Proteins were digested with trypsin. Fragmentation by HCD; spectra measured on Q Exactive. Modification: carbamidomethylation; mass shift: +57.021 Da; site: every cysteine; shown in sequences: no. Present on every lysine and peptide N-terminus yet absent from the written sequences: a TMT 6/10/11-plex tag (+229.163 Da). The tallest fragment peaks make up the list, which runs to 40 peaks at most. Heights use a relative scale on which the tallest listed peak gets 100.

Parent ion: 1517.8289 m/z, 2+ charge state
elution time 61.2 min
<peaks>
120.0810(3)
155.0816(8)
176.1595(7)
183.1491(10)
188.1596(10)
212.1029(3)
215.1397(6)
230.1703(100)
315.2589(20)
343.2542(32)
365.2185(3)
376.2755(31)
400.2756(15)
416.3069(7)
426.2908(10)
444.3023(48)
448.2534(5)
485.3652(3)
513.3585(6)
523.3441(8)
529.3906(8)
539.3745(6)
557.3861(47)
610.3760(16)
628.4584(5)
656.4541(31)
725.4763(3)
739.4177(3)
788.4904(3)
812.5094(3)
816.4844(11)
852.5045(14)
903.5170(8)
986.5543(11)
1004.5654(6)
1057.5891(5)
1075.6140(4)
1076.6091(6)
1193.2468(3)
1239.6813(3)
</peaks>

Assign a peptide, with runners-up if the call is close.
1) LTLVCSTAPGPLELDLTGDLESFK (confidence 0.99)

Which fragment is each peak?
cleaved tag = 230.17; b2 = 444.30; b3 = 557.39; b1 = 343.25; y1 = 376.28; b4 = 656.45; a1 = 315.26; y3 = 610.38; y5 = 852.50; b5 = 816.48; b7-H2O = 986.55; b2-H2O = 426.29; internal PG = 155.08; y2 = 523.34; a3 = 529.39; b6 = 903.52; a2 = 416.31; b3-H2O = 539.37; internal TL = 215.14; b7 = 1004.57; a4 = 628.46; b8-H2O = 1057.59; a5 = 788.49; y4 = 739.42; imm(F) = 120.08; internal PGPL = 365.22

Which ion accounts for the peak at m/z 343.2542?
The signal at m/z 343.2542 is annotated b1: the first residue (L), charge 1+.

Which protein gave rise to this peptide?
Rho GDP-dissociation inhibitor 1 (Arhgdia, Q99PT1), residues 75 to 98.

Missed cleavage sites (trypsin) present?
No missed sites.